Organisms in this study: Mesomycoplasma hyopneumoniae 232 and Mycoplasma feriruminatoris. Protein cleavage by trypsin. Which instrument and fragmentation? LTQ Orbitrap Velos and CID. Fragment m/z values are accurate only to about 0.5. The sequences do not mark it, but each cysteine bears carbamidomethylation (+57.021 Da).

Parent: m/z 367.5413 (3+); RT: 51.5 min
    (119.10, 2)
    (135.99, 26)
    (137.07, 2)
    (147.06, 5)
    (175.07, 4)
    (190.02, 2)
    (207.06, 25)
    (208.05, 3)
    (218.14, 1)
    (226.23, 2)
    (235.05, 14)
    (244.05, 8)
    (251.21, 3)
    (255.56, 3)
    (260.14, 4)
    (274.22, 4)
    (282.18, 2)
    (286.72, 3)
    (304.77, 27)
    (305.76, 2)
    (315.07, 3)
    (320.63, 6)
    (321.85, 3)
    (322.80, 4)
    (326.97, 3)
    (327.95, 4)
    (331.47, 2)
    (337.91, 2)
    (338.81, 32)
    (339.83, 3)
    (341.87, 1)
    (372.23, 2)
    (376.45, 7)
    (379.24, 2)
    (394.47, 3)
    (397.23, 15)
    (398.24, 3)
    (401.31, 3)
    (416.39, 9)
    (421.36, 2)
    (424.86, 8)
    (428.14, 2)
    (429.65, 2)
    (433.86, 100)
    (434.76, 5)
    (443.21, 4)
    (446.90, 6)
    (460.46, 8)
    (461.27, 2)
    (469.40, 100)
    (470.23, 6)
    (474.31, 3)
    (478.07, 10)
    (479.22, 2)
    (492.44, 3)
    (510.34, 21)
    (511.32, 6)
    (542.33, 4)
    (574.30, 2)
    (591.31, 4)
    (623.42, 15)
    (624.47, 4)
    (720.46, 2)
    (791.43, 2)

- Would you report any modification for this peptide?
  No, none.

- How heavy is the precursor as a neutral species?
  1099.602 Da; that is (m/z − 1.00728) times 3.

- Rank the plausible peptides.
  YADQIIHIK - highly likely; or YADQIIHLK - less likely

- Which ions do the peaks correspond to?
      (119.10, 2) none
    (135.99, 26) imm(Y)
    (137.07, 2) none
    (147.06, 5) y1
    (175.07, 4) none
    (190.02, 2) none
    (207.06, 25) a2
    (208.05, 3) none
    (218.14, 1) none
    (226.23, 2) none
    (235.05, 14) b2
    (244.05, 8) none
    (251.21, 3) none
    (255.56, 3) y4^2
    (260.14, 4) y2
    (274.22, 4) none
    (282.18, 2) none
    (286.72, 3) none
    (304.77, 27) none
    (305.76, 2) none
    (315.07, 3) none
    (320.63, 6) none
    (321.85, 3) none
    (322.80, 4) none
    (326.97, 3) none
    (327.95, 4) none
    (331.47, 2) none
    (337.91, 2) none
    (338.81, 32) none
    (339.83, 3) none
    (341.87, 1) none
    (372.23, 2) none
    (376.45, 7) y6^2
    (379.24, 2) none
    (394.47, 3) none
    (397.23, 15) y3
    (398.24, 3) y3 isotope
    (401.31, 3) none
    (416.39, 9) none
    (421.36, 2) b7^2
    (424.86, 8) none
    (428.14, 2) none
    (429.65, 2) none
    (433.86, 100) y7^2
    (434.76, 5) none
    (443.21, 4) none
    (446.90, 6) none
    (460.46, 8) y8-H2O^2
    (461.27, 2) none
    (469.40, 100) y8^2
    (470.23, 6) none
    (474.31, 3) none
    (478.07, 10) b4
    (479.22, 2) b4 isotope
    (492.44, 3) none
    (510.34, 21) y4
    (511.32, 6) y4 isotope
    (542.33, 4) none
    (574.30, 2) none
    (591.31, 4) b5
    (623.42, 15) y5
    (624.47, 4) y5 isotope
    (720.46, 2) none
    (791.43, 2) none

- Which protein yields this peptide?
  ABC transporter ATP binding protein (mhp023, Q602C7, Mesomycoplasma hyopneumoniae), residues 192 to 200; the same sequence is also encoded elsewhere (other genes: 2).

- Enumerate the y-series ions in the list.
  y1, y2, y3, y4, y5, y6, y7 and y8.

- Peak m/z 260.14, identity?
  m/z: 260.14 | Ion: y2 | Description: the last 2 residues (IK), charge 1+